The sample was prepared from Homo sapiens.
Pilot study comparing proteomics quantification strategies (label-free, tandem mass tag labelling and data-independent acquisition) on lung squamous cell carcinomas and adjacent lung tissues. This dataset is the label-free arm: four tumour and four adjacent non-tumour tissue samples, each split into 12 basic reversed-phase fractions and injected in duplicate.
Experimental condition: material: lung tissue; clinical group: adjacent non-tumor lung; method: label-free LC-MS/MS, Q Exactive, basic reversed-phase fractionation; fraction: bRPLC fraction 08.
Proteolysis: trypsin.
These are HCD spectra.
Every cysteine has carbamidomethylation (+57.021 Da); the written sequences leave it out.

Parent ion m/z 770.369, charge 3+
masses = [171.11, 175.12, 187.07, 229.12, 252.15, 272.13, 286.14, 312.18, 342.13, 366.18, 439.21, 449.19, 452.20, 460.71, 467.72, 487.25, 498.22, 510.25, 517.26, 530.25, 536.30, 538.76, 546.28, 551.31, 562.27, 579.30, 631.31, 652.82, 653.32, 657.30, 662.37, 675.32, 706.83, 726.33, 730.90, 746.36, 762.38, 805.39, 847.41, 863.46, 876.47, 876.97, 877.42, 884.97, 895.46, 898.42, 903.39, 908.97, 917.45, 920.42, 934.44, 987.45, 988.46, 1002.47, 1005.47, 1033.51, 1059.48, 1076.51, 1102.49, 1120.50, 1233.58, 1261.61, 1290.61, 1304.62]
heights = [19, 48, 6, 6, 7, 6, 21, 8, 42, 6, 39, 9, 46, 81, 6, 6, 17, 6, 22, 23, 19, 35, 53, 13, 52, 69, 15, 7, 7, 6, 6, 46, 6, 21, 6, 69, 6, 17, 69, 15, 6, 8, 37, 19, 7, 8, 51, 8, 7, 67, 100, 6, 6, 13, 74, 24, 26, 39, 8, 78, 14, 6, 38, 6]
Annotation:
175.12  y1
312.18  y2
546.28  y4
675.32  y5
746.36  y6
847.41  y7
934.44  y8
467.72  y8²⁺
1005.47  y9
1120.50  y10
1233.58  y11
1290.61  y12
579.30  b4
805.39  b6
920.42  b7
460.71  b7²⁺
510.25  b8²⁺
1076.51  b9
538.76  b9²⁺
1304.62  b11
652.82  b11²⁺
987.45  y9-H2O
1102.49  y10-H2O
449.19  b3-NH3
562.27  b4-NH3
903.39  b7-NH3
452.20  b7-NH3²⁺
1002.47  b8-NH3
1059.48  b9-NH3
530.25  b9-NH3²⁺
551.31  a4
171.11  int(GL)
187.07  int(DA)
229.12  int(LD)
272.13  int(DVG)
286.14  int(GLD)
342.13  int(PED)
498.22  int(PEDVG)
653.32  b11²⁺ isotope
988.46  y9-H2O isotope
Peptide matches:
1) (+43.01)-HRELPEDVGLDASTAESFHR, 99%
Modified residues: carbamylation on the N-terminus
Molecular formula: C97H149N31O35
Source protein: Spectrin beta chain, erythrocytic (SPTB, P11277)
Residues: 1817-1836
Organism: Homo sapiens